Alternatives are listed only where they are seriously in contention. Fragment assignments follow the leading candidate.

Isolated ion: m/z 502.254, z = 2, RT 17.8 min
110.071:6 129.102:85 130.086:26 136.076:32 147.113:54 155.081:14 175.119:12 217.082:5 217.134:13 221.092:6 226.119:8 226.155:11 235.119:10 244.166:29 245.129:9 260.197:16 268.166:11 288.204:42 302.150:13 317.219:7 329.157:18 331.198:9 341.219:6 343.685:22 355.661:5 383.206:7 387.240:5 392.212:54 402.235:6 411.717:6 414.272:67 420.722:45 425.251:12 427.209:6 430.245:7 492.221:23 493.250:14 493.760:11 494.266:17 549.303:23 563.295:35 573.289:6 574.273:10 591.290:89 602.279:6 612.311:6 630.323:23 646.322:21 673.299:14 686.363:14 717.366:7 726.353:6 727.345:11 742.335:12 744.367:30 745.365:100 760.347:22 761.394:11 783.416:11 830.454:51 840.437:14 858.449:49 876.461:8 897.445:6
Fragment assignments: 147.113 [y1], 244.166 [y2], 331.198 [y3], 402.235 [y4], 549.303 [y5], 686.363 [y6], 343.685 [y6^2+], 783.416 [y7], 392.212 [y7^2+], 840.437 [y8], 420.722 [y8^2+], 221.092 [b2], 602.279 [b5], 760.347 [b7], 129.102 [y1-H2O], 130.086 [y1-NH3], 226.155 [y2-H2O], 383.206 [y7-H2O^2+], 411.717 [y8-H2O^2+], 742.335 [b7-H2O], 493.250 [parent-H2O^2+], 110.071 [imm H], 136.076 [imm Y]
Candidate: YGPHFASPK (confident, 99%)
Chemical formula: C48H66N12O12; Monoisotopic mass: 1002.4923 Da; Share of listed intensity explained: 39%; Bond coverage: 8 of 8; Protein match: Glutathione S-transferase F9 (GSTF9, O80852); Species: Arabidopsis thaliana; Cleavage: one end was not made by the enzyme

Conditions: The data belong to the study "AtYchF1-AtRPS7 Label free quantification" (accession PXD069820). Sample origin: Arabidopsis thaliana. Recorded for this sample: material: whole seedlings; time: 11 days old. The digesting enzyme was trypsin. Run on Orbitrap Fusion Lumos, fragmented with HCD.